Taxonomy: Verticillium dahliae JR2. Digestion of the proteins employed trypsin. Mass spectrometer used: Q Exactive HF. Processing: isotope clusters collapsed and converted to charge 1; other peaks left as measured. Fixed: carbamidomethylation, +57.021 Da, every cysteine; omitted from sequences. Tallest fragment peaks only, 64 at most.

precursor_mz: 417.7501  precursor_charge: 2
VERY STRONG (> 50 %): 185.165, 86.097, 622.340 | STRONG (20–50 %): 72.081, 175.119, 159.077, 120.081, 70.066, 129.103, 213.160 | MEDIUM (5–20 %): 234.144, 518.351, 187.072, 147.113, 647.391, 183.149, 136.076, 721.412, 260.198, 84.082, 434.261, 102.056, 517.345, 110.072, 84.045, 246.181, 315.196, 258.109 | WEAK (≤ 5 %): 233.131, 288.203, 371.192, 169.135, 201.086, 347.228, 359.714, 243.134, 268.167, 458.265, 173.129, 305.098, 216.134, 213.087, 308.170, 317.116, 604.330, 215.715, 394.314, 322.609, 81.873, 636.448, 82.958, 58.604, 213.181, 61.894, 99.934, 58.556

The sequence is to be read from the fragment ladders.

The precursor, m/z 417.7501 with charge state 2+, has neutral mass 833.486 Da.

From a start of water plus a proton (19.018), the y ions read from the C-terminal end:
y1 147.113: +128.095 = K
y2 234.144: +87.031 = S
y3 347.228: +113.084 = L/I
y4 434.261: +87.033 = S
y6 622.340: +188.079 = possibly G + M, or S + T (order not shown)
y7 721.412: +99.072 = V
Between the last y ion and the whole peptide (MH+): 113.08 = L/I

The steps fix LV[gap 188.079]SLSK, where a mass stands for residues that they leave open. L = Leu or Ile.

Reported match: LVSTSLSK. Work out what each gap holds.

188.079 Da is ST, whose residues add up to 188.080.
The whole peptide comes to 833.486 Da, against 833.486 measured.

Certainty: 0.99
Fragment annotation: 72.081 is Imm-V | 84.082 is Imm-K-NH3 | 86.097 is Imm-L/I | 129.103 is y1-H2O | 147.113 is y1 | 185.165 is a2 | 213.160 is b2 | 216.134 is y2-H2O | 234.144 is y2 | 347.228 is y3 | 434.261 is y4 | 604.330 is y6-H2O | 622.340 is y6 | 721.412 is y7